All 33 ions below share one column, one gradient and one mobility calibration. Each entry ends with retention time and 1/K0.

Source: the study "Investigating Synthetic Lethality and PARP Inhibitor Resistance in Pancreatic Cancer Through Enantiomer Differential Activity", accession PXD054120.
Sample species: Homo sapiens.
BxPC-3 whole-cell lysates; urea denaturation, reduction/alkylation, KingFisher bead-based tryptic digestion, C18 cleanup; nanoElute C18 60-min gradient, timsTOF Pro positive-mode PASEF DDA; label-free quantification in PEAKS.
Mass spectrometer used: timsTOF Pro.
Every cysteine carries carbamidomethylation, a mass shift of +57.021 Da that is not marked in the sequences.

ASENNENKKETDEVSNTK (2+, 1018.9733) RT 7.4 min; 1/K0 = 1.123
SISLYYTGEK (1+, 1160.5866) RT 29.0 min; 1/K0 = 1.210
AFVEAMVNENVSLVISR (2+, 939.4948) RT 58.3 min; 1/K0 = 1.173
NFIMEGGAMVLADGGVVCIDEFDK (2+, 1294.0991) RT 58.8 min; 1/K0 = 1.331
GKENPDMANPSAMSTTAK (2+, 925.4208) RT 19.0 min; 1/K0 = 1.111
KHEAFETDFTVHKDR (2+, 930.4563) RT 17.0 min; 1/K0 = 1.128
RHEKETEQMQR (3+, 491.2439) RT 7.1 min; 1/K0 = 0.764
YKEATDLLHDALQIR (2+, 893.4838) RT 38.8 min; 1/K0 = 1.189
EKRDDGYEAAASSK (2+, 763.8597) RT 7.6 min; 1/K0 = 1.002
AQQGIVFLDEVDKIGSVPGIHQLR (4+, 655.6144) RT 46.3 min; 1/K0 = 0.949
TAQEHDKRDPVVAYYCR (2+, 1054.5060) RT 18.4 min; 1/K0 = 1.176
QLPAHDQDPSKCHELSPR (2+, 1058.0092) RT 16.3 min; 1/K0 = 1.157
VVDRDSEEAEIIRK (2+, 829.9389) RT 18.5 min; 1/K0 = 1.038
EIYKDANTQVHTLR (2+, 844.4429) RT 19.5 min; 1/K0 = 1.137
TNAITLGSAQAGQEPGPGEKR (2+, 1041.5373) RT 22.6 min; 1/K0 = 1.263
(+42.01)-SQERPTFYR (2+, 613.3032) RT 22.6 min; 1/K0 = 0.919
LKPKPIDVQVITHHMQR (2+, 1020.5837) RT 23.7 min; 1/K0 = 1.193
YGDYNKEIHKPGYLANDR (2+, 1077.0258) RT 20.4 min; 1/K0 = 1.198
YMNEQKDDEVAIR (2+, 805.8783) RT 20.1 min; 1/K0 = 1.062
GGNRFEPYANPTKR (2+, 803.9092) RT 16.6 min; 1/K0 = 1.050
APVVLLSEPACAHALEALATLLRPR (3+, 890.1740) RT 57.1 min; 1/K0 = 1.154
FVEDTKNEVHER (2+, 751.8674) RT 13.9 min; 1/K0 = 1.022
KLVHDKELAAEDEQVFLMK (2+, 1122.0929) RT 30.3 min; 1/K0 = 1.251
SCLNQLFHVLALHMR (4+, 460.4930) RT 46.2 min; 1/K0 = 0.773
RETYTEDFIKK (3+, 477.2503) RT 19.7 min; 1/K0 = 0.769
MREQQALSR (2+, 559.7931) RT 12.0 min; 1/K0 = 0.884
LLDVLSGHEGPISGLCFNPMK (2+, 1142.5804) RT 48.2 min; 1/K0 = 1.294
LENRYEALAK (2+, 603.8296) RT 18.5 min; 1/K0 = 0.970
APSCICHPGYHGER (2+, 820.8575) RT 14.0 min; 1/K0 = 1.044
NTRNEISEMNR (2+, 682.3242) RT 14.4 min; 1/K0 = 0.942
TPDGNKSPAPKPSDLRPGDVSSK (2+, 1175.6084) RT 18.3 min; 1/K0 = 1.209
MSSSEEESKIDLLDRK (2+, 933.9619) RT 24.9 min; 1/K0 = 1.106
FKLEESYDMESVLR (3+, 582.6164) RT 58.0 min; 1/K0 = 0.815